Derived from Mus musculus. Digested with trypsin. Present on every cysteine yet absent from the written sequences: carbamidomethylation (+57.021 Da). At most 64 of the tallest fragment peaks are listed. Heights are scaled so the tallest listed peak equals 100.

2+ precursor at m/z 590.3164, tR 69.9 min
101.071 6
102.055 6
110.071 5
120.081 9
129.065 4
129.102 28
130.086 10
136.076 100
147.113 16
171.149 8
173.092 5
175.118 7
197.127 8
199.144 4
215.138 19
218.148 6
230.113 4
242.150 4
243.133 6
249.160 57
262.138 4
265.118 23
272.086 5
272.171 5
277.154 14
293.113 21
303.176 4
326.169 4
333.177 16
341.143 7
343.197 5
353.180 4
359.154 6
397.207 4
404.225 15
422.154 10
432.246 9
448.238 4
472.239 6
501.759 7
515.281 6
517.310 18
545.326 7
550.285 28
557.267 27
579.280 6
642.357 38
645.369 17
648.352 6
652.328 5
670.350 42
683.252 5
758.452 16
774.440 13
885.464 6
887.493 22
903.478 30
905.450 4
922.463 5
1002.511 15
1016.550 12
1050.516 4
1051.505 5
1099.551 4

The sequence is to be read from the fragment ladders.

The 2+ precursor ion, m/z 590.3164, has neutral mass 1178.618 Da.

y ladder (C-terminus first), start = water + proton (19.018):
y1 147.113: +128.095 = K
y2 262.138: +115.025 = D
y3 333.177: +71.039 = A
y4 432.246: +99.069 = V
y5 545.326: +113.080 = L/I
y7 774.440: +229.114 = maybe Q + T; order not shown
y8 903.478: +129.038 = E
y9 1016.550: +113.072 = L/I
Whole peptide (MH+) minus the last y ion: 163.08 = Y

Putting the steps together: YLE[229.114 Da]LVADK. This is not a full sequence. I and L are not distinguished.

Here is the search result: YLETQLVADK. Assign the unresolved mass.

The gap of 229.114 is TQ, calculated 229.106.
Whole peptide: calculated 1178.618 Da, measured 1178.618.

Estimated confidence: secure, 99%
Peak assignments: 147.113 [y1], 262.138 [y2], 333.177 [y3], 432.246 [y4], 545.326 [y5], 774.440 [y7], 903.478 [y8], 1016.550 [y9], 277.154 [b2], 129.102 [y1-H2O], 130.086 [y1-NH3], 885.464 [y8-H2O], 249.160 [a2], 341.143 [internal-ETQ-H2O], 343.197 [internal-TQL], 359.154 [internal-ETQ], 472.239 [internal-LETQ], 101.071 [imm(Q)], 102.055 [imm(E)], 136.076 [imm(Y)]
Further peaks fit a co-eluting peptide: YEELQITAGR/2 at m/z 590.30, with 175.118 [y1], 293.113 [b2], 303.176 [y3], 404.225 [y4], 422.154 [b3], 517.310 [y5], 645.369 [y6], 758.452 [y7], 887.493 [y8]